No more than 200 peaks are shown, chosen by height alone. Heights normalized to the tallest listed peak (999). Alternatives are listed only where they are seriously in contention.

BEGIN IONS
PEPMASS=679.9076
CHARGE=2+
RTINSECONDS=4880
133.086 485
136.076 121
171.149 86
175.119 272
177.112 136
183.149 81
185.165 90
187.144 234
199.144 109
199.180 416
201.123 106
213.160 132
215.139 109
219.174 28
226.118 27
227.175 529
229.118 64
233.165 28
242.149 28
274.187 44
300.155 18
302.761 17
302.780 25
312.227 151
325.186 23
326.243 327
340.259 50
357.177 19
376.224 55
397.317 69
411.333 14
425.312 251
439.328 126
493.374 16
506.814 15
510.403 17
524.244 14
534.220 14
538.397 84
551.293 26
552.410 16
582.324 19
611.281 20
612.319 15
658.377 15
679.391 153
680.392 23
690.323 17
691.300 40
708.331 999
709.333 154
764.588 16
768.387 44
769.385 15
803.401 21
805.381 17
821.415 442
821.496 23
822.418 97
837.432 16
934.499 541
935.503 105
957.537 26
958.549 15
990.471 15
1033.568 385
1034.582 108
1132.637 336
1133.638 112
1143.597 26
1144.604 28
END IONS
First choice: LIVVLLPSYGER, 99%
Modified residues: none | Elemental formula: C64H107N15O17 | Mass error: +2.7 ppm | Explained intensity: 72% | Measured neutral mass: 1357.801 Da | Stretches of unproven order: Y9-E11
Peaks accounted for: [(136.076, "imm(Y)"), (171.149, "int VV-CO"), (175.119, "y1"), (185.165, "int IV-CO"), (199.144, "int VV"), (199.180, "a2"), (213.160, "int IV"), (227.175, "b2"), (312.227, "int IVV"), (326.243, "b3"), (397.317, "a4"), (425.312, "b4"), (510.403, "a5"), (524.244, "y4"), (534.220, "int PSYGE"), (538.397, "b5"), (611.281, "y5"), (690.323, "y6-H2O"), (691.300, "y6-NH3"), (708.331, "y6"), (709.333, "y6 isotope"), (803.401, "y7-H2O"), (821.415, "y7"), (822.418, "y7 isotope"), (934.499, "y8"), (935.503, "y8 isotope"), (1033.568, "y9"), (1132.637, "y10"), (1133.638, "y10 isotope")]

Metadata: Protease for the digest: trypsin. Source instrument: Q Exactive.